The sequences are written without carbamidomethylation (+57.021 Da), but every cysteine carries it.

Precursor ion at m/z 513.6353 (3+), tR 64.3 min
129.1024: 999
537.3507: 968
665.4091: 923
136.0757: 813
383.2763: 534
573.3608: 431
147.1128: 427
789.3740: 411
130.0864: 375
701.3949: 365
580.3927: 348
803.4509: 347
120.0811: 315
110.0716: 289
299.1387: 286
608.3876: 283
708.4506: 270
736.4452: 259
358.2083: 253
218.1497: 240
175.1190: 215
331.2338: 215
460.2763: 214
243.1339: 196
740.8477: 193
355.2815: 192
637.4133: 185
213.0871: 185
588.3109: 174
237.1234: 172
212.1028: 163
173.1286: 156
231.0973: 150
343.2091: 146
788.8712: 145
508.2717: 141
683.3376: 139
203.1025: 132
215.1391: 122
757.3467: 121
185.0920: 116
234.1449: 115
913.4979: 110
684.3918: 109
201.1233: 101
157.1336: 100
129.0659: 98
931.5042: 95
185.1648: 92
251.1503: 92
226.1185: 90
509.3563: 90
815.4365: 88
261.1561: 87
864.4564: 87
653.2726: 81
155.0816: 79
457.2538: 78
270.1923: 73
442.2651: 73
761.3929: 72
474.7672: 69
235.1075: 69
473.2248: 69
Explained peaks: 129.0659 = GA internal, 129.1024 = y1-18, 130.0864 = y1-17, 147.1128 = y1, 155.0816 = PG internal, 201.1233 = y2-17, 203.1025 = TE-28 internal, 213.0871 = TE-18 internal, 215.1391 = EI-28 internal, 218.1497 = y2, 226.1185 = PGA internal, 231.0973 = TE internal, 243.1339 = EI internal, 270.1923 = b2, 331.2338 = y3, 355.2815 = a3, 383.2763 = b3, 442.2651 = y4-18, 457.2538 = y9-18^2+, 460.2763 = y4, 473.2248 = TEIE internal, 474.7672 = b10-18^2+, 509.3563 = a5, 537.3507 = b5, 573.3608 = y5, 580.3927 = a6, 608.3876 = b6, 637.4133 = a7, 665.4091 = b7, 684.3918 = y6-18, 708.4506 = a8, 736.4452 = b8, 803.4509 = y7, 913.4979 = y9-18, 931.5042 = y9
Peptide: RLIPGAGATEIELAK
Probability correct: 0.99
Other candidates: nothing close
Formula: C68H119N19O21
Precursor mass error: +0.8 ppm
Cleavages seen: 11 of 14
Protein match: T-complex protein 1 subunit theta (cct8, A0A8C4F819)
Location: 453-467
Taxon: Dicentrarchus labrax
Measured neutral mass: 1537.884 Da

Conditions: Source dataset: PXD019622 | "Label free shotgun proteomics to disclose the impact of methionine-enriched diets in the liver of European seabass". This sample is of Dicentrarchus labrax origin. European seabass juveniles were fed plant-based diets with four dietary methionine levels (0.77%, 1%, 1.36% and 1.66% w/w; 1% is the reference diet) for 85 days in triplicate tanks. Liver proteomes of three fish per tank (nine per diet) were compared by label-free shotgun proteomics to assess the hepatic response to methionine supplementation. Sample conditions: material: liver; time: 85 days of feeding. The sample was digested using trypsin. These spectra were measured on Q Exactive.